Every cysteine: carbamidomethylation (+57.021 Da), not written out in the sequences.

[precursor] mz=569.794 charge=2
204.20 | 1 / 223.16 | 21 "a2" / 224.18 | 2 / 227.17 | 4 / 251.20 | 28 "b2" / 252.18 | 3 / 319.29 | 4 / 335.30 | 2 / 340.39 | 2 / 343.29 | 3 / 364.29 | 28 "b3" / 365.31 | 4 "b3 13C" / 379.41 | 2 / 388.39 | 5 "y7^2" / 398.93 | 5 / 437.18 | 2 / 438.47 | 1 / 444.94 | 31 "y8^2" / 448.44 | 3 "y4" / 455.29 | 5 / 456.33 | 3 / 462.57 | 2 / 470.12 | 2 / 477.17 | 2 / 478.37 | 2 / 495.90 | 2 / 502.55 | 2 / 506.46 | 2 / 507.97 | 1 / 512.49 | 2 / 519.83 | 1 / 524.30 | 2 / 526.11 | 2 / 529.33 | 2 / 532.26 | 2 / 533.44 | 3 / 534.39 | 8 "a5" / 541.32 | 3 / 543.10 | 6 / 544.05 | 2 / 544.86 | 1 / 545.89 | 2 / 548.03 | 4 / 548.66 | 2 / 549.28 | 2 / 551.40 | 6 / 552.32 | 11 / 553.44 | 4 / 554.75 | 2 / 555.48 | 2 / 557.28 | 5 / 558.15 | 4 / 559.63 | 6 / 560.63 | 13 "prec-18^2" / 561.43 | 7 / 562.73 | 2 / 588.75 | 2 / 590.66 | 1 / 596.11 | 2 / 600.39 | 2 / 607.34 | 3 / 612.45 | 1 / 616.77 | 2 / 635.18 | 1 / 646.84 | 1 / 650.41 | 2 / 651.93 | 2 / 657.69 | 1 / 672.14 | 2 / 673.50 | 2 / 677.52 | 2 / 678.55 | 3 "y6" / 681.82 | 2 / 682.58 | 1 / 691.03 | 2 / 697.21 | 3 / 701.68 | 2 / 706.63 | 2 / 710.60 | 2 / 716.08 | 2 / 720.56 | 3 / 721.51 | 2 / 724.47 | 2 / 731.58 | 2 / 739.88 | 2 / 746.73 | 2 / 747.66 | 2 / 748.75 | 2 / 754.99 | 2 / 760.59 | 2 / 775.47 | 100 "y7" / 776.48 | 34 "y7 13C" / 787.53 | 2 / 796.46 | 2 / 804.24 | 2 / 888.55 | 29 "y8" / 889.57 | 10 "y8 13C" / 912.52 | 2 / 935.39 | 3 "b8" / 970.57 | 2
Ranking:
#1 SYLPTELMGK (99%)
Modified residues: none
Calculated monoisotopic mass: 1137.5740 Da
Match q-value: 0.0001
Residues whose order the peaks leave open: S1-Y2, T5-E6, L7-M8, G9-K10

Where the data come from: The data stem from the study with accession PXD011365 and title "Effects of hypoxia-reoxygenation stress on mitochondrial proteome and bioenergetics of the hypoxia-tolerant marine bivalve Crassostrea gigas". Source species: Magallana gigas. Recorded for this sample: material: gill mitochondria; extract: phosphoprotein-enriched mitochondrial proteins. enzyme=trypsin. Fragmentation mode: CID. Fragment m/z values are accurate only to about 0.5.